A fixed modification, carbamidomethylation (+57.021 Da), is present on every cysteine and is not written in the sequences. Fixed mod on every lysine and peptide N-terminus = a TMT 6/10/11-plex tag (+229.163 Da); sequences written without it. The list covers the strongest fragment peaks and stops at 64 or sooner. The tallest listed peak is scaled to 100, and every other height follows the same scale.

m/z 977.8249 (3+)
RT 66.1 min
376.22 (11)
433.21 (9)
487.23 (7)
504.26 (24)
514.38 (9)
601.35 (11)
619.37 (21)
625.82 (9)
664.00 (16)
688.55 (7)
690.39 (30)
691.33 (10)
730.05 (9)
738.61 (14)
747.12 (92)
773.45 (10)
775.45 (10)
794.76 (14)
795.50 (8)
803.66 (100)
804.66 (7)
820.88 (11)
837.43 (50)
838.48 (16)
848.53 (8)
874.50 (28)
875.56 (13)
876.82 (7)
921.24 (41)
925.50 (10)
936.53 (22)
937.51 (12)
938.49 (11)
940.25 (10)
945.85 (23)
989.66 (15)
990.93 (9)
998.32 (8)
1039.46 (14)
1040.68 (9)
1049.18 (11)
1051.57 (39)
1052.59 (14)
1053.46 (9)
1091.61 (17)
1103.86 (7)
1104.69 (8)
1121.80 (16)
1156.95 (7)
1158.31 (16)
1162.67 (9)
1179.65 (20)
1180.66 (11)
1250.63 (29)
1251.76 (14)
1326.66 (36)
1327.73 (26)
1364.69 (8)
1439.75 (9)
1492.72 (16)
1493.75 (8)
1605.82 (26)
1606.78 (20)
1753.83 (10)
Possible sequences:
* VGGASSSVDNFNQIFQDVM[+15.9949]ADQK, 99%
Calculated mass: 2930.4486 Da | Error: +1.5 ppm | Cleavages seen: 17 of 22 | Precursor neutral mass: 2930.453 Da
Peak annotations: [(376.22, "y_1"), (504.26, "y_2"), (619.37, "y_3"), (690.39, "y_4"), (837.43, "y_5"), (936.53, "y_6"), (1051.57, "y_7"), (1179.65, "y_8"), (1326.66, "y_9"), (664.00, "y_9(2+)"), (1439.75, "y_10"), (514.38, "b_4"), (601.35, "b_5"), (688.55, "b_6"), (775.45, "b_7"), (874.50, "b_8"), (1250.63, "b_11"), (625.82, "b_11(2+)"), (1364.69, "b_12"), (1492.72, "b_13"), (747.12, "b_13(2+)"), (1605.82, "b_14"), (803.66, "b_14(2+)"), (876.82, "b_15(2+)"), (998.32, "b_17(2+)"), (1121.80, "b_19(2+)"), (487.23, "y_2-17"), (1162.67, "y_8-17"), (989.66, "b_17-18(2+) or b_9"), (691.33, "y_4 isotope"), (838.48, "y_5 isotope"), (875.56, "b_8 isotope"), (937.51, "y_6 isotope"), (1052.59, "y_7 isotope"), (1180.66, "y_8 isotope"), (1251.76, "b_11 isotope"), (1327.73, "y_9 isotope"), (1493.75, "b_13 isotope"), (1606.78, "b_14 isotope")]

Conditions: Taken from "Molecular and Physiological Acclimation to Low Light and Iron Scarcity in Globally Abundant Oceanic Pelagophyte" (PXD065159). The sample analysed here came from Pelagomonas calceolata. Sample conditions: strain: CCMP1756; material: cells; medium: Aquil synthetic seawater; mixed conditions: iron replete, deplete and resupply at high and low light, day and night, plus pooled reference; fraction: 9. The protease used was trypsin. Instrument and fragmentation method: LTQ Orbitrap Velos, CID. MS2 resolution: low (0.5 m/z tolerance).